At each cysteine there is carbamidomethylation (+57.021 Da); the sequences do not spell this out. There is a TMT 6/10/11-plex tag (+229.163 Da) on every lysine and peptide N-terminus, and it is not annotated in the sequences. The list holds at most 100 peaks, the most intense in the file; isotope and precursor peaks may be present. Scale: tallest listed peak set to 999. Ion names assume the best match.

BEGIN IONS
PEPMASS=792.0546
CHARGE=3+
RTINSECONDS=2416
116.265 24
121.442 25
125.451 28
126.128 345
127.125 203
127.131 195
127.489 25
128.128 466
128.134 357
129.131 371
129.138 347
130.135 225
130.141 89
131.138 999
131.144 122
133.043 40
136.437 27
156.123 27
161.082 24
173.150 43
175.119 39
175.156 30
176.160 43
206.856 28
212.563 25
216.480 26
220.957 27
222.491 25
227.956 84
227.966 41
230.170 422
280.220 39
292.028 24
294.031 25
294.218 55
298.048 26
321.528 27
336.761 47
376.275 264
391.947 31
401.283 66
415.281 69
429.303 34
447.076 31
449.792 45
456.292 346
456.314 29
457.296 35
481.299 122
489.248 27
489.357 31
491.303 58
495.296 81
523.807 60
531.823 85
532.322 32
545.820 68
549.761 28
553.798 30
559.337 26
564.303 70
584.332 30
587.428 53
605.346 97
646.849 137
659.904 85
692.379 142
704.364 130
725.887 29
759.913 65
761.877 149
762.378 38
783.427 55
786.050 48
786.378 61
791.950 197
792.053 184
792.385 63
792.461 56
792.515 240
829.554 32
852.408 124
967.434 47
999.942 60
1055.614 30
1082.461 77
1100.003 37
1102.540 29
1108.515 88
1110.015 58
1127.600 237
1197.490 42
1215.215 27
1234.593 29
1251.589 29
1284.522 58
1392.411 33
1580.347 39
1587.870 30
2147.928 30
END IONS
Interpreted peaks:
126.128: tag reporter
127.125: tag reporter
127.131: tag reporter
128.128: tag reporter
128.134: tag reporter
129.131: tag reporter
129.138: tag reporter
130.135: tag reporter
130.141: tag reporter
131.138: tag reporter
131.144: tag reporter
133.043: immonium C(cam)
230.170: whole tag
294.218: b1++
376.275: y1
415.281: b3++
491.303: y2
495.296: b4++
545.820: b5++
587.428: b1
605.346: y3
646.849: b7++
692.379: y4
704.364: b8++
761.877: b9++
762.378: b9++ M+1
786.050: precursor-H2O+++
786.378: precursor-H2O+++ M+1
792.053: precursor+++
792.385: precursor+++ M+1
829.554: b3
852.408: y5
967.434: y6
999.942: b13++
1082.461: y7
1197.490: y8
1284.522: y9
ID: KIECTSDDDCSNDK
Confidence in the match: almost certain
Calculated monoisotopic mass: 2373.1397 Da; Mass error: +1.0 ppm; Share of listed intensity explained: 65%; Cleavages seen: 12 of 13; From protein: Dumpy, isoform Q (dpy, M9PB30); Precursor neutral mass: 2373.142 Da

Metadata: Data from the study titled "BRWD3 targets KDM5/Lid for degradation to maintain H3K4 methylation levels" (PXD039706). The sample analysed here came from Drosophila melanogaster. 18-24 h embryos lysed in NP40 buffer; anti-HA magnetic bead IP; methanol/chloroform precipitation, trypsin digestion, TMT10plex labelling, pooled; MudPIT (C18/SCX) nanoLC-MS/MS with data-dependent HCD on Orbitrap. Experimental condition: material: embryos; time: 18-24 h after egg laying; extract: anti-HA immunoprecipitation; mixed conditions: BRWD3-HA IP and Oregon-R control IP, 3 replicates each. Proteolysis: trypsin. Instrument and fragmentation method: Orbitrap Fusion, HCD.